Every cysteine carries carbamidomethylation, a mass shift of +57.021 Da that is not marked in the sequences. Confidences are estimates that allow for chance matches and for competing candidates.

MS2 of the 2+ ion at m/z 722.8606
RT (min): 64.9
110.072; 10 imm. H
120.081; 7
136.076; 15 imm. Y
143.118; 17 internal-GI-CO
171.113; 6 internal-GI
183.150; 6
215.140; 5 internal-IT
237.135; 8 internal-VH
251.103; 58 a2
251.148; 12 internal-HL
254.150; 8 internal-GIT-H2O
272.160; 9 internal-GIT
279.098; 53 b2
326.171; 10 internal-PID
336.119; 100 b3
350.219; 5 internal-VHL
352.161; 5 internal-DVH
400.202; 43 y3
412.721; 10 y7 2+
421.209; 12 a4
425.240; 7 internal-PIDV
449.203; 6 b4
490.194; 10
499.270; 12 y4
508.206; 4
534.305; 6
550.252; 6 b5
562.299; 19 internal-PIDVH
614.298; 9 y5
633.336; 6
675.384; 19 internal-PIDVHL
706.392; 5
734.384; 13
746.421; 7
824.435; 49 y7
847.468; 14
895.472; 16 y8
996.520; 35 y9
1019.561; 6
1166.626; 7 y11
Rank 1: DYGITAPIDVHLM (prob. 0.99)
Calculated monoisotopic mass: 1443.7068 Da
Precursor error: -0.1 ppm
Intensity explained: 87%
Source protein: Ribulose-phosphate 3-epimerase (rpe, A0A6L9JNH3)
Residues: 58-70
Taxon: Photorhabdus laumondii
Termini: one end was not made by the enzyme

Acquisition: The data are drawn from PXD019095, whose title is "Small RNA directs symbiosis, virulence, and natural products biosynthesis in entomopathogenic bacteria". In terms of species, the sample is from Photorhabdus laumondii. Proteins were subjected to digestion with trypsin. Measured on Q Exactive.